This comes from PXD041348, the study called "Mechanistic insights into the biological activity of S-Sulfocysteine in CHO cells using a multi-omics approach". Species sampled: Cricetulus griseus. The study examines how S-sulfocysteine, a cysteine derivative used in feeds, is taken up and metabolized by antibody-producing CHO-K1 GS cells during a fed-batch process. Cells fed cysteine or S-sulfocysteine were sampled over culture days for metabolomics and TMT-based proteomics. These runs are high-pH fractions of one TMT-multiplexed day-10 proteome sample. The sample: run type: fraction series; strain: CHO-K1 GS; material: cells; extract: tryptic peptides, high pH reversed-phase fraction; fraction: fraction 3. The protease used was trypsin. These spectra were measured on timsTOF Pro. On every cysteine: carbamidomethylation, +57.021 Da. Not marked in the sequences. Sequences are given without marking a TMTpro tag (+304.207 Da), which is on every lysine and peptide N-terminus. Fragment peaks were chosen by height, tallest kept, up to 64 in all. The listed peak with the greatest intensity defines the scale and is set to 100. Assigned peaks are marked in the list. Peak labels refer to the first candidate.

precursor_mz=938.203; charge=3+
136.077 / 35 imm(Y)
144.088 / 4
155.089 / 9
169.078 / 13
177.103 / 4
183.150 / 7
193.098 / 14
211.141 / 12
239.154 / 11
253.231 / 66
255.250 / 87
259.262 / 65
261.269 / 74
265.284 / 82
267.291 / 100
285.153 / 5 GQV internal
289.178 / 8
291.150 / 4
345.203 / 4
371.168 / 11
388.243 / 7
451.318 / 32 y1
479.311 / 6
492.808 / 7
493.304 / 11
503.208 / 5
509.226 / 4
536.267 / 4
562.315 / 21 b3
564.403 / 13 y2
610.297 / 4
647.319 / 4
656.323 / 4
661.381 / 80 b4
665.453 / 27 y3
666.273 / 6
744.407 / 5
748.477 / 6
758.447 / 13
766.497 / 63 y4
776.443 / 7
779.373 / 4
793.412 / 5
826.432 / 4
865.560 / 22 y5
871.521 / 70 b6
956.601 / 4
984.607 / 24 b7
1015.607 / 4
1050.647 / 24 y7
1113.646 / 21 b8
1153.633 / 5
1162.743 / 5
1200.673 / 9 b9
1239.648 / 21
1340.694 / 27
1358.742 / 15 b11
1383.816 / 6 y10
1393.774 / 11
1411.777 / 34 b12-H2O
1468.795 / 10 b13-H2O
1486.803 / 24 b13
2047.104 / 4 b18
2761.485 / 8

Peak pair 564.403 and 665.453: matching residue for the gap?
A gap of 101.050 fits threonine (T), residue mass 101.048.

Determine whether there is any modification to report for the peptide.
None.

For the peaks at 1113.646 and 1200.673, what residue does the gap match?
Here the gap is 87.027, a match for serine (S) with its residue mass of 87.032.

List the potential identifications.
1) AADVPLIESGTAGYLGQVTTIK [0.99]

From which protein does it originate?
SUMO-activating enzyme subunit 2 (I79_014638, G3HUM5), residues 377 to 398 (other genes whose proteins hold it: 1).

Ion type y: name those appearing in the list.
y1, y2, y3, y4, y5, y7 and y10.

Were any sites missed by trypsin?
The peptide contains none.

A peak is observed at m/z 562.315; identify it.
That's b3 at m/z 562.315, in other words the first 3 residues (AAD), charge 1+.